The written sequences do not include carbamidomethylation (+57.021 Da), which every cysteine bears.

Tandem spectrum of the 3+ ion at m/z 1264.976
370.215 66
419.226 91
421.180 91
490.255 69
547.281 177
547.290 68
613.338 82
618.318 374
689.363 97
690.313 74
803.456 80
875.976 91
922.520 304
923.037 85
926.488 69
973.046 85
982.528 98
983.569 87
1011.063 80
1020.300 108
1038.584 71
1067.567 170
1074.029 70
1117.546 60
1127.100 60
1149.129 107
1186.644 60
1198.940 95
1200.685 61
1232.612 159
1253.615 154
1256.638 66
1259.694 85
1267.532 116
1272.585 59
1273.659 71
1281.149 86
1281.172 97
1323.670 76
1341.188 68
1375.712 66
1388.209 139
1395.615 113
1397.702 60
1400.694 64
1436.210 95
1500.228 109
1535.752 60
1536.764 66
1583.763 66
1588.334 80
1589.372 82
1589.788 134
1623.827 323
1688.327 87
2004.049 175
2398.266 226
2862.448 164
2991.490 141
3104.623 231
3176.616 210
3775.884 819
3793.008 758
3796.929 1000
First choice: AQGLELIAEARPVEGLTITGNYTYTEAELAAGANTGK
Assignment confidence: 0.90
Calculated mass: 3791.9218 Da | Share of listed intensity explained: 32% | Backbone bonds with an ion: 12 of 36 | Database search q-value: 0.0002 | Protein: TonB-dependent receptor (CA606_05655, A0A290MW87) | Taxon: Caulobacter vibrioides
Interpreted peaks:
370.215 66 [b4]
419.226 91 [y4]
421.180 91 [unassigned]
490.255 69 [y5]
547.281 177 [y6]
547.290 68 [unassigned]
613.338 82 [unassigned]
618.318 374 [y7]
689.363 97 [y8]
690.313 74 [unassigned]
803.456 80 [unassigned]
875.976 91 [unassigned]
922.520 304 [b18-H2O++]
923.037 85 [unassigned]
926.488 69 [unassigned]
973.046 85 [b19-H2O++]
982.528 98 [unassigned]
983.569 87 [unassigned]
1011.063 80 [unassigned]
1020.300 108 [unassigned]
1038.584 71 [unassigned]
1067.567 170 [b21++]
1074.029 70 [unassigned]
1117.546 60 [unassigned]
1127.100 60 [unassigned]
1149.129 107 [b22++]
1186.644 60 [unassigned]
1198.940 95 [unassigned]
1200.685 61 [unassigned]
1232.612 159 [y13]
1253.615 154 [unassigned]
1256.638 66 [unassigned]
1259.694 85 [unassigned]
1267.532 116 [unassigned]
1272.585 59 [unassigned]
1273.659 71 [unassigned]
1281.149 86 [unassigned]
1281.172 97 [b24++]
1323.670 76 [unassigned]
1341.188 68 [unassigned]
1375.712 66 [unassigned]
1388.209 139 [unassigned]
1395.615 113 [unassigned]
1397.702 60 [unassigned]
1400.694 64 [unassigned]
1436.210 95 [unassigned]
1500.228 109 [unassigned]
1535.752 60 [unassigned]
1536.764 66 [unassigned]
1583.763 66 [unassigned]
1588.334 80 [b30++]
1589.372 82 [unassigned]
1589.788 134 [unassigned]
1623.827 323 [b31++]
1688.327 87 [unassigned]
2004.049 175 [unassigned]
2398.266 226 [b23]
2862.448 164 [b27]
2991.490 141 [b28]
3104.623 231 [b29]
3176.616 210 [unassigned]
3775.884 819 [unassigned]
3793.008 758 [unassigned]
3796.929 1000 [unassigned]

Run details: Taxon: Caulobacter vibrioides. The study asks what physiological cost comes from constitutive upregulation of the AcrAB2NodT efflux pump in a Caulobacter vibrioides tipR deletion mutant, which is sensitive to copper and other transition metals. Whole-cell proteomes of exponential-phase cultures, treated with copper for one hour, were analysed by LC-MS/MS. Conditions of this sample: material: whole cells (total protein fraction). enzyme=trypsin. The measurements were made on timsTOF Pro.